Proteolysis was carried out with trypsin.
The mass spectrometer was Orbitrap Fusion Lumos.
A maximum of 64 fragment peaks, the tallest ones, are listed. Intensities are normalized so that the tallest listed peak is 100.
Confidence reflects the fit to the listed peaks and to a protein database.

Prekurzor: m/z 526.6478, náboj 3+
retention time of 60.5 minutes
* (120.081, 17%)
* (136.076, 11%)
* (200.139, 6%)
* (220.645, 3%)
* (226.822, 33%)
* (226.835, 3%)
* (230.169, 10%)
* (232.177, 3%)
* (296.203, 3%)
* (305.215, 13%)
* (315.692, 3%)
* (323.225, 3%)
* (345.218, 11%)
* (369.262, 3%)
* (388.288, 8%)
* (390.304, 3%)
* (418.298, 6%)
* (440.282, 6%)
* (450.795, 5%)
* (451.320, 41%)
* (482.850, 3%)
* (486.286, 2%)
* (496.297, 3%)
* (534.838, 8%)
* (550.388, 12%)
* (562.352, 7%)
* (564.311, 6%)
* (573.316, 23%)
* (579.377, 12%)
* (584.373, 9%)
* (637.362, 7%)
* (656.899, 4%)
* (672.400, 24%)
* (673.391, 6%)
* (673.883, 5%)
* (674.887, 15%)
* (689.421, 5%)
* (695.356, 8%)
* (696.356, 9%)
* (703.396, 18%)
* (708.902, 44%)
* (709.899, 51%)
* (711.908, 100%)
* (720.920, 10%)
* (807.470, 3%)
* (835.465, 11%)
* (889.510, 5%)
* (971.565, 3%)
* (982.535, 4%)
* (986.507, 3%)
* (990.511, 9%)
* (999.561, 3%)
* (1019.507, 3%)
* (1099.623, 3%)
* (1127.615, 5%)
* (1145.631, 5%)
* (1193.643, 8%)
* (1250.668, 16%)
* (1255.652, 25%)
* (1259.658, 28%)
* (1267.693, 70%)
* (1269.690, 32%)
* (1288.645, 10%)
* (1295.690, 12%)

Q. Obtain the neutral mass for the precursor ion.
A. 1576.922 Da = 3 × (m/z − 1.00728).

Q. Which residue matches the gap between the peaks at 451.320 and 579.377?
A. Observed 128.057, residue mass 128.059, matched to glutamine (Q).

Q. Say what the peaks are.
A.
ion	m/z
imm. F	120.081
imm. Y	136.076
whole tag	305.215
b3(2+)	345.218
a1	390.304
b1	418.298
y1	451.320
y2-NH3	562.352
b6(2+)	564.311
y2	579.377
b3-NH3	672.400
b3	689.421
b4-NH3	835.465
y4	889.510
a5	971.565
b5-NH3	982.535
b5	999.561
a6	1099.623
b6	1127.615

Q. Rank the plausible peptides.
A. (tmtpro)-IRDYFQK(tmtpro)
P(correct): 0.85
Lower-ranked matches: other - 0.15